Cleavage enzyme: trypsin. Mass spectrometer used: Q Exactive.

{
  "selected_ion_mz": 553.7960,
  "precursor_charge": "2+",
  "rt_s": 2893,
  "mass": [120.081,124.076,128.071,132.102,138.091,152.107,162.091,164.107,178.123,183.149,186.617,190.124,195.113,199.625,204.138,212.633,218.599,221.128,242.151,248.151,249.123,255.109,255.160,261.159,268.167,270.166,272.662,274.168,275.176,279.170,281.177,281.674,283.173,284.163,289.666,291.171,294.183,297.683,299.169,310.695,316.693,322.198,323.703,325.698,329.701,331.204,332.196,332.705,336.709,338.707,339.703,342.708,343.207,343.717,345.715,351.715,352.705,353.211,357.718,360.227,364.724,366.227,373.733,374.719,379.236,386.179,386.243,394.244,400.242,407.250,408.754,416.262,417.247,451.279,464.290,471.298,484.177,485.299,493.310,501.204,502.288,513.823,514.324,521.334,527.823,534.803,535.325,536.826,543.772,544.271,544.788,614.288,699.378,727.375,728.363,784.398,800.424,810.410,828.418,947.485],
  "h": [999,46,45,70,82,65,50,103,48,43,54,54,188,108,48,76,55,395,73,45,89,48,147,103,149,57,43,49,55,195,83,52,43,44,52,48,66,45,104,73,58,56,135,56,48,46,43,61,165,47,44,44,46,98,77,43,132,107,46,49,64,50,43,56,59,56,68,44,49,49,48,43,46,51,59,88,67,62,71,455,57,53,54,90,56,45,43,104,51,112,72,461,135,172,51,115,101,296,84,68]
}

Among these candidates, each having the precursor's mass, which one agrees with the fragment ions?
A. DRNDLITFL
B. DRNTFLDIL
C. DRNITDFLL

A. Matched b and y ions per candidate: 7 for A, 2 for B and 2 for C.

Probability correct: 0.99
Fragment ions:
- imm(F), 120.081
- b5+, 614.288
- b4+, 501.204
- b7-H2O+, 810.410
- y2+, 279.170
- b6+, 727.375
- a6+, 699.378
- y2-H2O+, 261.159
- a7+, 800.424
- b7+, 828.418
- precursor-H2O++, 544.788
- y1+, 132.102
- b4-NH3+, 484.177
- b3+, 386.179
- b2-NH3+, 255.109